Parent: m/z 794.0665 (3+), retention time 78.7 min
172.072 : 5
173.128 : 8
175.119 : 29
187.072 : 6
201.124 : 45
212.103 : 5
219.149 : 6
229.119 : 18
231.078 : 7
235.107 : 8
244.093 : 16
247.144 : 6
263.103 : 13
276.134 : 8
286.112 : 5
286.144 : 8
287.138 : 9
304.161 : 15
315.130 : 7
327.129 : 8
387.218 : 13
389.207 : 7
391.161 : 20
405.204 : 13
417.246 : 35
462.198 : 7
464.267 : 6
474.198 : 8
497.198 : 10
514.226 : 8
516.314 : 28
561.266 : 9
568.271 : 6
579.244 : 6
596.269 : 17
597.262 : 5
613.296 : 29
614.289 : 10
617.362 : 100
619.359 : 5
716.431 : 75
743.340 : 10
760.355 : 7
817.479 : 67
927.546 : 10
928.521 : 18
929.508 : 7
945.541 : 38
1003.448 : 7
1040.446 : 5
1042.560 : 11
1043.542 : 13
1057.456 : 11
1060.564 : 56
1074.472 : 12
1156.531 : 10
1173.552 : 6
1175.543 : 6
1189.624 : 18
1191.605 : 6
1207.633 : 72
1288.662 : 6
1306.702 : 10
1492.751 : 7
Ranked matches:
1. DLNGNVFQDAVFN[+0.9840]QTVTVIER - near certain
Formula: C104H162N28O36
Theoretical neutral mass: 2379.1707 Da
Mass error: +2.9 ppm
Backbone bonds with an ion: 15 of 20
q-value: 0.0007
Observed mass: 2379.178 Da
Order taken from the database: D1-L2, N3-N5, F7-D9
Peak assignments:
y1	175.119
y2	304.161
y3	417.246
y4	516.314
y5	617.362
y6	716.431
y7	817.479
y8	945.541
y9	1060.564
y10	1207.633
y11	1306.702
b2	229.119
b5	514.226
b6	613.296
b9	1003.448
b11	1173.552
y2-17	287.138
y8-18(2+)	464.267
y9-18	1042.560
y9-17	1043.542
y10-18	1189.624
b5-17	497.198
b6-17	596.269
b7-17	743.340
b10-17	1057.456
b11-17	1156.531
a2	201.124
NG internal	172.072
DA internal	187.072
VF-28 internal	219.149
FN[+0.9840]-28 internal	235.107
QD internal	244.093
VF internal	247.144
FN[+0.9840] internal	263.103
FQ internal	276.134
NGN internal	286.112
QDA internal	315.130
FQD internal	391.161
FQDA internal	462.198

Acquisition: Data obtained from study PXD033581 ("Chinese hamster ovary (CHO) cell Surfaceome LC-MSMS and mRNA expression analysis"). Sample organism: Cricetulus griseus. The study characterises the cell surface proteome (surfaceome) of Chinese hamster ovary (CHO) production cells by cell surface capture of N-glycoproteins, combined with mRNA expression data, to find growth and survival signaling receptors and ligands. It is a descriptive inventory without experimental groups. Sample details: strain: CHO cells; material: cells; extract: cell surface capture N-glycopeptides (biotin hydrazide, streptavidin, PNGaseF release). The digesting enzyme was trypsin. Mass spectrometer: Q Exactive HF-X.